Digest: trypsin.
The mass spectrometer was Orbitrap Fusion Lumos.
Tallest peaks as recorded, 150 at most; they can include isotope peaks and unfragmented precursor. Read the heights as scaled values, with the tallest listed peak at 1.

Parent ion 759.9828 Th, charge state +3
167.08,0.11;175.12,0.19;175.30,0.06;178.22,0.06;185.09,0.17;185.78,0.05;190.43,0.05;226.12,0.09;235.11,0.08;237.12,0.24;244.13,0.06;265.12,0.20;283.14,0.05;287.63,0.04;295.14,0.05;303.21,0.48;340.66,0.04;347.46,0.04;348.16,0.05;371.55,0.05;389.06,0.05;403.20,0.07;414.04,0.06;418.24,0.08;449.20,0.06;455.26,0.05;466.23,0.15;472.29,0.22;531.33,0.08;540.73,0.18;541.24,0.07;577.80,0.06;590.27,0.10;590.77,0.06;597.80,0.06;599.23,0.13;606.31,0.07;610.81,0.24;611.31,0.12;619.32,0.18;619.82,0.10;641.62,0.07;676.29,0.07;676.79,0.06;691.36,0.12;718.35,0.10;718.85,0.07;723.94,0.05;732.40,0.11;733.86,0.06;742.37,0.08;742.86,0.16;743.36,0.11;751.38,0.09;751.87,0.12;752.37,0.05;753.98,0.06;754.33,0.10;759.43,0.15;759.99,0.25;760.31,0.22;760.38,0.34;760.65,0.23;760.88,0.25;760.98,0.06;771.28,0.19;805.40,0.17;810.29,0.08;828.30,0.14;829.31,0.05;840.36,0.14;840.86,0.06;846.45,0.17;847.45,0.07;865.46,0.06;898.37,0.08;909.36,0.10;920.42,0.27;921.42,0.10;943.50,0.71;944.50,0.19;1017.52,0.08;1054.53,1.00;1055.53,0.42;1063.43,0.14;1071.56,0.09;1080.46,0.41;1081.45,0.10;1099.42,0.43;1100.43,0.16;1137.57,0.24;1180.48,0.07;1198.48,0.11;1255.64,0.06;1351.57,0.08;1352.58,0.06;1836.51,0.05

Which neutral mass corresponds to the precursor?
2276.927 Da, which is the difference m/z − 1.00728 multiplied by 3.

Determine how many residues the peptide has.
20 residues.

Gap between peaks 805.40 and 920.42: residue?
Peak-to-peak difference 115.02; matches aspartate (D), residue mass 115.03.

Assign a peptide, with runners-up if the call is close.
[Gln->pyro-Glu]-QEDKDGDGVGDVC[Carbamidomethyl]DNC[Carbamidomethyl]IDKR, 99%

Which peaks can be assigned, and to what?
y1+ (175.12); y2+ (303.21); y3+ (418.24); y4+ (531.33); y5+ (691.36); y6+ (805.40); y6++ (403.20); y7+ (920.42); y8+ (1080.46); y8++ (540.73); y9++ (590.27); y11+ (1351.57); y11++ (676.29); y13++ (754.33); y15++ (840.36); b5+ (599.23); b7+ (771.28); b8+ (828.30); b11+ (1099.42); b12+ (1198.48); y8-NH3+ (1063.43); b8-H2O+ (810.29); b9-H2O+ (909.36); b12-H2O+ (1180.48); p-H2O+++ (753.98); p+++ (759.99); y8++ iso1 (541.24); y9++ iso1 (590.77); y11++ iso1 (676.79); p+++ iso1 (760.31); p+++ iso2 (760.65); p+++ iso3 (760.98); b8+ iso1 (829.31); y15++ iso1 (840.86); y7+ iso1 (921.42); y8+ iso1 (1081.45); b11+ iso1 (1100.43); y11+ iso1 (1352.58)

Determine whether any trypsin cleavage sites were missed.
The sequence shows 2: after K4 and K19.

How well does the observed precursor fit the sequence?
The mass error is -0.4 ppm, as the calculated m/z is 759.9831.